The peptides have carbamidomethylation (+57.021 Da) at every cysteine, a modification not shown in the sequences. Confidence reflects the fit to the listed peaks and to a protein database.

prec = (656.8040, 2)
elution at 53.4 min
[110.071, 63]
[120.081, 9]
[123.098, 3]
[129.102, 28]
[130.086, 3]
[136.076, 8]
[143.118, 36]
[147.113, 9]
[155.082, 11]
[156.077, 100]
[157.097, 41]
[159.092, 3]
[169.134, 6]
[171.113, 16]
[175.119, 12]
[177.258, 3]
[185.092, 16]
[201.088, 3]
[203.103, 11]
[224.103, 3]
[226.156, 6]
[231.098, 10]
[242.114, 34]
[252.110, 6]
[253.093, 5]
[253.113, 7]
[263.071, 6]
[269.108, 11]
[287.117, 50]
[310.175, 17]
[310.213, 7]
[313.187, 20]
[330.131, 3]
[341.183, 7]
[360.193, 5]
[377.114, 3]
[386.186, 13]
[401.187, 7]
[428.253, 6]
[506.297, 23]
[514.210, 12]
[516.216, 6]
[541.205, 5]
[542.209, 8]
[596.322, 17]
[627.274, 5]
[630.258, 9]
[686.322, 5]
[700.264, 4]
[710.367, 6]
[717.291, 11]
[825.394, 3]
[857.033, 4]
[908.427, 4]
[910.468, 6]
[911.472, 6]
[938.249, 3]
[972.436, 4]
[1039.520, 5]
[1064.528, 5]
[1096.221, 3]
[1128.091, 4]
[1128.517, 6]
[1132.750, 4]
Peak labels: 110.071 [Imm-H], 155.082 [internal PG], 156.077 [y1], 157.097 [a2], 185.092 [b2], 224.103 [b3-H2O], 242.114 [b3], 263.071 [internal M(ox)D], 269.108 [y2-H2O], 287.117 [y2], 310.213 [internal PLV], 313.187 [a4], 341.183 [b4], 377.114 [internal M(ox)DN], 386.186 [y3], 401.187 [internal PGVM(ox)], 516.216 [internal PGVM(ox)D], 596.322 [y5], 630.258 [internal PGVM(ox)DN], 700.264 [b7-NH3], 710.367 [y6], 717.291 [b7], 825.394 [y7], 908.427 [y8-CH4SO], 972.436 [y8], 1128.517 [y10]
Peptide matches:
  SPGVM(ox)DNPLVMH | confident, 99%
Monoisotopic mass: 1311.5951 Da | Error: -1.3 ppm | Share of listed intensity explained: 60% | Protein match: Myosin-7 (MYH7, P12883) | Taxon: Homo sapiens | Observed mass: 1311.593 Da

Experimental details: Species of origin: Homo sapiens. Recorded for this sample: clinical group: histologically normal; time: adult; material: heart; extract: basic reversed-phase peptide fractionation; method: basic reversed-phase fractionation, LTQ Orbitrap Elite; fraction: 14. Precursors were fragmented using HCD.